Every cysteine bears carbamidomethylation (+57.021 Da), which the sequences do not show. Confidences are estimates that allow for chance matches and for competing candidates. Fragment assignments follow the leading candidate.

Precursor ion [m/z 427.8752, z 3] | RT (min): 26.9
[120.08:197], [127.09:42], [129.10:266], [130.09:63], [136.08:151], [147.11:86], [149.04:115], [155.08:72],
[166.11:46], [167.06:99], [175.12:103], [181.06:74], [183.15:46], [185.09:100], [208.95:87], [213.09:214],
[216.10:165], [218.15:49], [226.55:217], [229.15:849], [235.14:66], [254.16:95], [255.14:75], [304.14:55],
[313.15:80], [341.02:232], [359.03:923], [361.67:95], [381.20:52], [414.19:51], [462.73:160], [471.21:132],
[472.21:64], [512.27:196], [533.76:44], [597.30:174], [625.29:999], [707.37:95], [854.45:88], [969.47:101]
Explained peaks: imm. F at 120.08, y1-H2O at 129.10, y1-NH3 at 130.09, imm. Y at 136.08, y1 at 147.11, b2 at 216.10, b3 at 313.15, y9(2+) at 533.76, y6 at 707.37, y7 at 854.45, y8 at 969.47
Best hit: SQPDFGPDKYK
Est. probability: 99%
PTMs: none
Elemental formula: C58H84N14O19
Monoisotopic mass: 1280.6037 Da
Error: +0.0 ppm
Intensity explained: 20%
Cleavages seen: 5 of 10
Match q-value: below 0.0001
Neutral mass: 1280.604 Da

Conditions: Sample organism: Fervidobacterium pennivorans DSM 9078. Recorded for this sample: strain: DSM 9078; genome: CP003260. Protein cleavage by trypsin. Data acquired on Orbitrap Exploris 480.